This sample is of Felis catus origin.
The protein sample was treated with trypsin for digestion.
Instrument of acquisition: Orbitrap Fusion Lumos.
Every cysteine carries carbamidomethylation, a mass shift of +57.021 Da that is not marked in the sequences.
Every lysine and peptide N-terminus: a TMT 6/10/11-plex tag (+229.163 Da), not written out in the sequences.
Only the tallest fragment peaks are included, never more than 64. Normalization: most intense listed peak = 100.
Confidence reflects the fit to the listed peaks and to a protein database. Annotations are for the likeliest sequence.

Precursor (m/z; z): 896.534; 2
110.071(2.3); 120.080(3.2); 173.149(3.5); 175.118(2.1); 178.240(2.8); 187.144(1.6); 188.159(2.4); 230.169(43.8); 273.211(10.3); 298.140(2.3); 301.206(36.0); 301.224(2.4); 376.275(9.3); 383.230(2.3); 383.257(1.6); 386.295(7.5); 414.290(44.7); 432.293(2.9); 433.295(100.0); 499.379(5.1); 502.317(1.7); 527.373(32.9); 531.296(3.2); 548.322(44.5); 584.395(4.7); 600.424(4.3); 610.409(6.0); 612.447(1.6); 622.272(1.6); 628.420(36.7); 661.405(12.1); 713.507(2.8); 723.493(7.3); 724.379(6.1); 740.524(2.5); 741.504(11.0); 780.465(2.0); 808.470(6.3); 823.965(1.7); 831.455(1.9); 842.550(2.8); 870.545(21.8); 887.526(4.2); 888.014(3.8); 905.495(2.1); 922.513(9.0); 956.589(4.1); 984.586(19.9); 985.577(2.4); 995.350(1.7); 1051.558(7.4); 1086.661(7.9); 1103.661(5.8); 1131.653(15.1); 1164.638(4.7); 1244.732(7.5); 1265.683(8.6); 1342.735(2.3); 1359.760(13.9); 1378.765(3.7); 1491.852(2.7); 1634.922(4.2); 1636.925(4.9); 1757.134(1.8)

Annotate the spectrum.
y2 at 433.30, b2 at 414.29, y3 at 548.32, cleaved tag at 230.17, b4 at 628.42, b1 at 301.21, b3 at 527.37, b6 at 870.55, b7 at 984.59, b8 at 1131.65, b10 at 1359.76, y4 at 661.41, b5 at 741.50, a1 at 273.21, y1 at 376.28, y6 at 922.51, y9 at 1265.68, b9 at 1244.73, a2 at 386.30, y7 at 1051.56, b5-H2O at 723.49, y5 at 808.47, b4-H2O at 610.41, a8 at 1103.66, a3 at 499.38, y8 at 1164.64, a4 at 600.42, precursor-H2O^2 at 887.53, a7 at 956.59, precursor-NH3^2 at 888.01, y10 at 1378.77, y3-NH3 at 531.30, immonium F at 120.08, a6 at 842.55, a5 at 713.51, y11 at 1491.85, b10-NH3 at 1342.74, y6-NH3 at 905.50

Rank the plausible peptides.
ALLTLENFIN[Deamidated]GK
Certainty: confident, 99%